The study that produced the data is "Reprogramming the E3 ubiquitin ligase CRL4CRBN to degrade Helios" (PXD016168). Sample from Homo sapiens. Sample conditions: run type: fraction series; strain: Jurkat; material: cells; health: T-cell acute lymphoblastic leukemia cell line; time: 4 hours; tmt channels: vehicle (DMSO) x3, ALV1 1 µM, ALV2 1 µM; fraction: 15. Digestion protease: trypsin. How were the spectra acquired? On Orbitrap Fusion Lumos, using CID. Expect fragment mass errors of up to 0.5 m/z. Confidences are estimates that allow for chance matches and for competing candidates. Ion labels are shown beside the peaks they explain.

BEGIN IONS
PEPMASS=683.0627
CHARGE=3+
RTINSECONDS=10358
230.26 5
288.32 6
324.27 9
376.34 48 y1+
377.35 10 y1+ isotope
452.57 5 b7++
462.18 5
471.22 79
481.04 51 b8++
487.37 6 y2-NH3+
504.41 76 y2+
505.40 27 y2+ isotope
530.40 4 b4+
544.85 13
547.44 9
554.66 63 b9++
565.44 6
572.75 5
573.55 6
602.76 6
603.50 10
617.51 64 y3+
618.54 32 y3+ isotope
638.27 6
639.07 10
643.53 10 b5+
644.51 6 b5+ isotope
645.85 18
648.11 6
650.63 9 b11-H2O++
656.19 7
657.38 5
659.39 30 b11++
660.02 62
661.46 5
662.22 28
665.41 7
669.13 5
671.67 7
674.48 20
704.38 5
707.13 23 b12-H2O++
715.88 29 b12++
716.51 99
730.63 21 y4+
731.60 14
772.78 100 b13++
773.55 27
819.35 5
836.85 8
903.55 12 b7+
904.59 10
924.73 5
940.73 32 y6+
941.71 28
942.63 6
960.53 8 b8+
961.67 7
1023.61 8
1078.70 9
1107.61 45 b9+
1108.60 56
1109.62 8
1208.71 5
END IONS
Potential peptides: {"[+229.1629]-GATALEMGM[+15.9949]PLLLQK[+229.1629]": "high, 98%"}
Mods: a TMT 6/10/11-plex tag on the N-terminus, oxidation on M9 and a TMT 6/10/11-plex tag on K15
Precursor mass error: +1.9 ppm
Explained intensity: 52%
Bonds covered: 9 of 14
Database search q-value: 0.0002
Residues the ladder does not order: G1-A4, E6-M7, P10-L11